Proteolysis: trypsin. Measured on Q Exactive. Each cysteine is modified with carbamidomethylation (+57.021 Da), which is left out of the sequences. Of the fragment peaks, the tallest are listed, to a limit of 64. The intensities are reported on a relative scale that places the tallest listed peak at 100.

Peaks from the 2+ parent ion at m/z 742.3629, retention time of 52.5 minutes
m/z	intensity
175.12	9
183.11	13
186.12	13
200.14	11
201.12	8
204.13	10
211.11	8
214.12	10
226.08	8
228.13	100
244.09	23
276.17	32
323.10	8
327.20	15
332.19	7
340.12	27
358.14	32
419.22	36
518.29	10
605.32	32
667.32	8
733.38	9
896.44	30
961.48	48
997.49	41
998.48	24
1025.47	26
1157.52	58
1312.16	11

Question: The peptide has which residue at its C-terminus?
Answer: It is lysine (K).

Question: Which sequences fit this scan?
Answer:
1) INVCTYQSVSGAGK	very high, 99%

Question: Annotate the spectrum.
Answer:
| m/z | ion |
|---|---|
| 228.13 | b2 |
| 1157.52 | y11 |
| 997.49 | y10 |
| 419.22 | y5 |
| 605.32 | y7 |
| 896.44 | y9 |
| 327.20 | b3 |
| 186.12 | y2-H2O |
| 200.14 | a2 |
| 204.13 | y2 |
| 518.29 | y6 |
| 214.12 | internal NV |
| 733.38 | y8 |
| 211.11 | b2-NH3 |
| 332.19 | y4 |

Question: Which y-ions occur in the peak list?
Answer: y2, y4, y5, y6, y7, y8, y9, y10 and y11.

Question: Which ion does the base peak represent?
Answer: The ion b2 gives the peak at m/z 228.13; it corresponds to the first 2 residues (IN), charge 1+.

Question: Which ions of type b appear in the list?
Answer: b2 and b3.